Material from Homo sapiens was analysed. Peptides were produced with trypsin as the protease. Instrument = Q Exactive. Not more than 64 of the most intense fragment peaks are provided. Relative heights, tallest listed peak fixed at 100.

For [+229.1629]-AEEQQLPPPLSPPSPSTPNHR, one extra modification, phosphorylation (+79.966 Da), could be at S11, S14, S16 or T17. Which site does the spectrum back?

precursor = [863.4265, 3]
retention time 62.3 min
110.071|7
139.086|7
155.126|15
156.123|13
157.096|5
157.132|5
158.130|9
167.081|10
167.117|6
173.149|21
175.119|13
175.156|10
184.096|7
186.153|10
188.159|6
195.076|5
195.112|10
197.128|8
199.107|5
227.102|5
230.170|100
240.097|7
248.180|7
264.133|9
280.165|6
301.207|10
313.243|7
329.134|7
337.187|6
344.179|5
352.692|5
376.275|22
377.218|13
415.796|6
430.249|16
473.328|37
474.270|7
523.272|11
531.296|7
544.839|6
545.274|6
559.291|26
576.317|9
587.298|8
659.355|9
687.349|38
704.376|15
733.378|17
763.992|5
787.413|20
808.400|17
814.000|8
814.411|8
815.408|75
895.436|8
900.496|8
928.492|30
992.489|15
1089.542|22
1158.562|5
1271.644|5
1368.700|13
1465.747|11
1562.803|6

y8 at 895.436, y9 at 992.489 and y10 at 1089.542: consistent with S11, not with S14. y7 at 808.400, y9 at 992.489 and y10 at 1089.542 can be explained by S11 but not by S16. Modification at S11 explains y7 at 808.400, y9 at 992.489 and y10 at 1089.542; modification at T17 does not. The site is S11: [+229.1629]-AEEQQLPPPLS[+79.9663]PPSPSTPNHR.

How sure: high, 99%
Fragment annotation: 110.071 [imm H], 167.117 [int PP-CO], 175.119 [y1], 195.112 [int PP], 199.107 [int TP], 230.170 [intact tag], 301.207 [b1], 430.249 [b2], 523.272 [y4], 531.296 [a3], 545.274 [y10^2], 559.291 [b3], 659.355 [a4], 687.349 [b4], 733.378 [y14-H3PO4^2], 787.413 [a5], 808.400 [y7], 815.408 [b5], 895.436 [y8], 900.496 [a6], 928.492 [b6], 992.489 [y9], 1089.542 [y10], 1158.562 [y11-H3PO4], 1271.644 [y12-H3PO4], 1368.700 [y13-H3PO4], 1465.747 [y14-H3PO4], 1562.803 [y15-H3PO4]